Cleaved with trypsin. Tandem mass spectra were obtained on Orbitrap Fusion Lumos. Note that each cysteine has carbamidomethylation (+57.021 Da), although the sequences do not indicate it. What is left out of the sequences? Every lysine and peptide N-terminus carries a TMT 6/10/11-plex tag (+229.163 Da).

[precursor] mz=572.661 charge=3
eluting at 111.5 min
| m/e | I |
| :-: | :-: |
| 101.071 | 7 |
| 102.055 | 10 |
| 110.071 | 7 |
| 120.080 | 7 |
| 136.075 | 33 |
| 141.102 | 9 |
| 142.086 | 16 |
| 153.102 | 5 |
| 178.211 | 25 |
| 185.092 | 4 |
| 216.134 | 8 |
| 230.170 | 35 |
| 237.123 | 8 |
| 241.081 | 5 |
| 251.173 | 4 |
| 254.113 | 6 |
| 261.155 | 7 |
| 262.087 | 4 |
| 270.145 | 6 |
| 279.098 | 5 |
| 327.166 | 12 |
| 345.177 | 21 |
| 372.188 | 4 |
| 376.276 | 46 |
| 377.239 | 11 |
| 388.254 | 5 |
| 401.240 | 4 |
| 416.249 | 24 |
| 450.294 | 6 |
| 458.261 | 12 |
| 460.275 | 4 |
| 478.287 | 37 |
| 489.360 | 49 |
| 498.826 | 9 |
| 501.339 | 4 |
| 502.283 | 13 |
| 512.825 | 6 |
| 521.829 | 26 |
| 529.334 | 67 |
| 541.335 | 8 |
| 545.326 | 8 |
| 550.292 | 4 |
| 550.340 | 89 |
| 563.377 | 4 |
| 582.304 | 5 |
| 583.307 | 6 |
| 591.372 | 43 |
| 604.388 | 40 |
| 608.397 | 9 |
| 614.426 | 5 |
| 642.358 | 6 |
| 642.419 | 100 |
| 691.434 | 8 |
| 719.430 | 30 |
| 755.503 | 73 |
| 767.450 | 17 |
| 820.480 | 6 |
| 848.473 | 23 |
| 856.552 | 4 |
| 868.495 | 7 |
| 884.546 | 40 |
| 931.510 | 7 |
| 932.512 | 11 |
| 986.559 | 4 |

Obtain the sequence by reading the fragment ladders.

Precursor record: m/z 572.661 | charge 3+ | neutral mass 1714.961 Da.

The y-ion series, read from the C-terminus, with a start of 19.018 (water plus a proton):
y1 376.276: +357.258 = K(+229.16)
y2 489.360: +113.084 = L/I
y3 604.388: +115.028 = D
y4 767.450: +163.062 = Y
y5 868.495: +101.045 = T
Step from the final y ion to the whole peptide (MH+): 847.47 = a gap that this step does not resolve

Starting from a proton (1.007), the b series reads from the N-terminus:
b1 377.239: +376.232 = F with the terminal +229.16
b2 478.287: +101.048 = T
b3 591.372: +113.085 = L/I
b4 719.430: +128.058 = Q
b5 848.473: +129.043 = E

The matched sequence, FTLQETYDLK, has a theoretical mass of 1714.955 Da. Note that the steps do not separate L from I.

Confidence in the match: 99%
Peaks accounted for: 376.276 -> y1, 489.360 -> y2, 604.388 -> y3, 767.450 -> y4, 868.495 -> y5, 377.239 -> b1, 478.287 -> b2, 591.372 -> b3, 719.430 -> b4, 848.473 -> b5, 460.275 -> b2-H2O, 931.510 -> b6-H2O, 450.294 -> a2, 563.377 -> a3, 691.434 -> a4, 820.480 -> a5, 101.071 -> immonium Q, 102.055 -> immonium E, 120.080 -> immonium F, 136.075 -> immonium Y, 230.170 -> cleaved tag